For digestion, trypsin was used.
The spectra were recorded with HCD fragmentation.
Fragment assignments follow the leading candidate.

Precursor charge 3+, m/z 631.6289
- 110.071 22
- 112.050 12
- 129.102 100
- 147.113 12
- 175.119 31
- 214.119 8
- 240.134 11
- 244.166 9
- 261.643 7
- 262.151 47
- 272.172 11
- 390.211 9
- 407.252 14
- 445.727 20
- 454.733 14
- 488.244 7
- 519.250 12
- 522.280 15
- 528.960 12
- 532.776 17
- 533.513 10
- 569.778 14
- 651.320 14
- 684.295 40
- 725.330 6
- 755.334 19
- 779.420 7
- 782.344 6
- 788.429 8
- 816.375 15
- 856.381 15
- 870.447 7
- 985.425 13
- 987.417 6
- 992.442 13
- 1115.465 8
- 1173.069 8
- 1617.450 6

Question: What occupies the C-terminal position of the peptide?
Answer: Arginine, written R.

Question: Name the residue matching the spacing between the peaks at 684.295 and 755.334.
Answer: Gap 71.039: alanine (A), residue mass 71.037.

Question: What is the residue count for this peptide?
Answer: It contains 16 residues.

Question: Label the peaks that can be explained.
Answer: 175.119 is y1 +R, 262.151 is y2 +S, 684.295 is y6, 755.334 is y7 +A, 856.381 is y8 +T, 985.425 is y9 +E, 407.252 is b3 +RLH, 522.280 is b4 +D, 261.643 is b4++, 651.320 is b5 +E, 779.420 is b6 +K, 390.211 is b6++, 454.733 is b7++ +E, 519.250 is b8++ +E, 569.778 is b9++ +T, 816.375 is b14++, 445.727 is b7-H2O++, 110.071 is imm H

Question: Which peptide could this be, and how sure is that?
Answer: RLHDEKEETAGSYDSR
Assignment confidence: almost certain

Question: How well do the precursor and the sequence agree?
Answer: By calculation the m/z is 631.6293, which means an error of -0.6 ppm.

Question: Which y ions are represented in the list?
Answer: y1, y2, y6, y7, y8 and y9.